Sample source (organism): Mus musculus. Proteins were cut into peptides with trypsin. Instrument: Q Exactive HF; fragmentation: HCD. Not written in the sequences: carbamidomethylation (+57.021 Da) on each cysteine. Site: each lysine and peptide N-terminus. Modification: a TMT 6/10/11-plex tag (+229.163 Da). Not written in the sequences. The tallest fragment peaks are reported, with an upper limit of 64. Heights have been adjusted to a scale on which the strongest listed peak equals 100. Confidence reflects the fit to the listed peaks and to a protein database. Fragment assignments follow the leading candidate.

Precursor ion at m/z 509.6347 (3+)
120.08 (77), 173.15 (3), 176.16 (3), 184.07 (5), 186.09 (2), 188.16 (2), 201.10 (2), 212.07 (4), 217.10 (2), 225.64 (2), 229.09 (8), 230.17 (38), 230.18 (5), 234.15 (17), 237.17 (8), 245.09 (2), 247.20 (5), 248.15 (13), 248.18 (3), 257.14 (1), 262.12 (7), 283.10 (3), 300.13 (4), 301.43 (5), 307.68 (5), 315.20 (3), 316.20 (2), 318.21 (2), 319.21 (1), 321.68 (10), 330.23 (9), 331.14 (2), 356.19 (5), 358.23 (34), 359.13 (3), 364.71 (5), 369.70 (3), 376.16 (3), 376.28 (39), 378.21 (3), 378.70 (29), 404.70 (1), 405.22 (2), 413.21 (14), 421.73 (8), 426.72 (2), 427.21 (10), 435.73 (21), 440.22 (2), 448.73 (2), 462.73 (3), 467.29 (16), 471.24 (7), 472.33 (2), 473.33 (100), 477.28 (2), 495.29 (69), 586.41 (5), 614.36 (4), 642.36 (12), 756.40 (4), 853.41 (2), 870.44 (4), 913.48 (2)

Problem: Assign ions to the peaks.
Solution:
120.08 → imm. F
186.09 → internal-NA
201.10 → internal-NN-CO
229.09 → internal-NN
230.17 → tag ion
237.17 → y_2(2+)
248.15 → b_2(2+)
262.12 → internal-FN
300.13 → internal-NNA
321.68 → b_3(2+)
330.23 → a_1
358.23 → b_1
369.70 → b_4-H2O(2+)
376.16 → internal-FNN
376.28 → y_1
378.70 → b_4(2+)
413.21 → internal-NNAL
426.72 → b_5-H2O(2+)
427.21 → b_5-NH3(2+)
435.73 → b_5(2+)
462.73 → b_6-NH3(2+)
467.29 → a_2
471.24 → b_6(2+)
473.33 → y_2
477.28 → b_2-H2O
495.29 → b_2
586.41 → y_3
614.36 → a_3
642.36 → b_3
756.40 → b_4
853.41 → b_5-NH3
870.44 → b_5

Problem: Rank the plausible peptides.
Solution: QHFNNALPK
How sure: secure

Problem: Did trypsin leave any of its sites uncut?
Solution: No missed cleavages.

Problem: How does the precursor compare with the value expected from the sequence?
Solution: That is an error of +3.4 ppm, since the calculated m/z is 509.6330.

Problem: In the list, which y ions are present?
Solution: y1, y2 and y3.